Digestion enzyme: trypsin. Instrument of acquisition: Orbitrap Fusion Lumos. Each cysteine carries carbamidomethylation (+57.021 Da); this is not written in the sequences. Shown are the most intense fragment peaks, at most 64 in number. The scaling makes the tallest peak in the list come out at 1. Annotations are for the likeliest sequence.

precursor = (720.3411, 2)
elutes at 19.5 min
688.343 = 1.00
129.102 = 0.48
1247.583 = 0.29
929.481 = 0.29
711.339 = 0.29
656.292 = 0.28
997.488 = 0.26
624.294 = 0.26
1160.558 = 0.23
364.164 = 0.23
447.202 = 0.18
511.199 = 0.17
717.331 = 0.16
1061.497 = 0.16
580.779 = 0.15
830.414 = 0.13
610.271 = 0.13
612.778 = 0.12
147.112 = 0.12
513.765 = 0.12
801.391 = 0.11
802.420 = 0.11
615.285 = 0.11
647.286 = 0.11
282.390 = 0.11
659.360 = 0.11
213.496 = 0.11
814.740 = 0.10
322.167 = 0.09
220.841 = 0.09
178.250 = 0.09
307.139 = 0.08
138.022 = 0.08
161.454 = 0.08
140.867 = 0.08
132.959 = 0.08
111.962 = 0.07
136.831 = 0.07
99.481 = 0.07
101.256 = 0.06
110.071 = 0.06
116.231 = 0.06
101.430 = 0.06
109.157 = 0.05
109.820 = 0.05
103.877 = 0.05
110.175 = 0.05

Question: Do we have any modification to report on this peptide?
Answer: Yes (oxidation on M10).

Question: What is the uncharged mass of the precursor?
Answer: 1438.668 Da, i.e. (m/z − 1.00728) × 2.

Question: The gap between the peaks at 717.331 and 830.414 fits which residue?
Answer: Gap of 113.083 observed, consistent with residue mass 113.084 for leucine or isoleucine (L/I).

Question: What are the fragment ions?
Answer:
mz,ion
147.11,y1
364.16,y3
511.20,y4
610.27,y5
612.78,y11^2+
656.29,y12^2+
717.33,b7
830.41,b8
929.48,b9
647.29,b12^2+
129.10,y1-H2O
447.20,y4-CH4SO
997.49,y10-CH4SO
580.78,y11-CH4SO^2+
1247.58,y12-CH4SO
624.29,y12-CH4SO^2+
802.42,a8
688.34,precursor-CH4SO^2+
711.34,precursor-H2O^2+
110.07,H immonium

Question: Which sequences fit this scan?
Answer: KSYGGSHIVM[+15.9949]GCK
Confidence in the match: 99%

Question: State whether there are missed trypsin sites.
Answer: The peptide has 1, after K1.